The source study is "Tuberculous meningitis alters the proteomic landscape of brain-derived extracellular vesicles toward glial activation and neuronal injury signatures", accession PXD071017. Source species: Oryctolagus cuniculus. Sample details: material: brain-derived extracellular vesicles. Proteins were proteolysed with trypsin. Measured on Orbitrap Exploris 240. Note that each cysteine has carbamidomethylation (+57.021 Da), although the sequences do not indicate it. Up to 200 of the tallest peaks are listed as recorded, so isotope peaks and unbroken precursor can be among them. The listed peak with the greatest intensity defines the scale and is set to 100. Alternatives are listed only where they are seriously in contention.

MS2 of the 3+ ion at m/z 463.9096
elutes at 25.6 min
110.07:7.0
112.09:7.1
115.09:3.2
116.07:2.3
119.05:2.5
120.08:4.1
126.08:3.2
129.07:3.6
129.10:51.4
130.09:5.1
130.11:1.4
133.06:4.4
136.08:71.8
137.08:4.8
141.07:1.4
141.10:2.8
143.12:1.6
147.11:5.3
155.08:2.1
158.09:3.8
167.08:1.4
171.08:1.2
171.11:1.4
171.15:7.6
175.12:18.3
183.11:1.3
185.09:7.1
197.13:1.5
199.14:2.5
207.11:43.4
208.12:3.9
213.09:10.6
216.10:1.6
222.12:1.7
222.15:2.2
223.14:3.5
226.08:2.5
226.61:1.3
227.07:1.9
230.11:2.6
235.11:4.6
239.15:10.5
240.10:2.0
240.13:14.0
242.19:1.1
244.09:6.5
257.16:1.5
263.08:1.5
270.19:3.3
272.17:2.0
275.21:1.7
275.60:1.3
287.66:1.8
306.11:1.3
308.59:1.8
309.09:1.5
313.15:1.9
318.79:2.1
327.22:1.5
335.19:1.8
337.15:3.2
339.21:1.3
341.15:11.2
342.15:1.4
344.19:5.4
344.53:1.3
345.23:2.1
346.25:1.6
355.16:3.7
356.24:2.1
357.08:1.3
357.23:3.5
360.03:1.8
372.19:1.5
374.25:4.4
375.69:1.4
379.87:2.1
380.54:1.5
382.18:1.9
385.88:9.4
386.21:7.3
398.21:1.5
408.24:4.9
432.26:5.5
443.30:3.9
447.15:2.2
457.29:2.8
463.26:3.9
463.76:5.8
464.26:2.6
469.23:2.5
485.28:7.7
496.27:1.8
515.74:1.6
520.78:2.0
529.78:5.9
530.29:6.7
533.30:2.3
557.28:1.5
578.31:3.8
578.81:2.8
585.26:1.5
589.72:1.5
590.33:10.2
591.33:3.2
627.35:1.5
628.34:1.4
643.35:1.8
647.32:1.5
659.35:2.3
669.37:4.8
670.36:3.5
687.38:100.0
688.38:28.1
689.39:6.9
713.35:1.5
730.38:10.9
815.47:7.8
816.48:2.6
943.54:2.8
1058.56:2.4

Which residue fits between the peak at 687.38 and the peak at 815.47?
A gap of 128.09 fits lysine (K), residue mass 128.09.

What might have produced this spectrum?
{"AYPDQKPGTSGLR": "high, 99%"}

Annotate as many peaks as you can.
687.38: y7; 136.08: imm. Y; 207.11: a2; 688.38: y7 isotope; 175.12: y1; 341.15: internal-PDQ; 213.09: internal-PD; 590.33: y6; 385.88: y11(3+); 815.47: y8; 386.21: y11(3+) isotope; 185.09: internal-PD-28; 112.09: imm. R-17; 689.39: y7 2nd isotope; 244.09: internal-DQ; 529.78: y10(2+); 432.26: y4; 344.19: y7(2+); 408.24: y8(2+); 137.08: imm. Y isotope; 669.37: y7-18; 235.11: b2; 208.12: a2 isotope; 158.09: y1-17; 578.31: y11(2+); 670.36: y7-17; 270.19: y2-18; 591.33: y6 isotope; 578.81: y11(2+) isotope; 943.54: y9; 816.48: y8 isotope; 1058.56: y10; 533.30: y5; 345.23: y3; 155.08: internal-PG; 520.78: y10-18(2+); 335.19: y7-18(2+); 143.12: internal-GL-28; 216.10: internal-DQ-28; 372.19: internal-DQK; 257.16: internal-QK; 327.22: y3-18; 171.11: internal-GL; 342.15: internal-PDQ isotope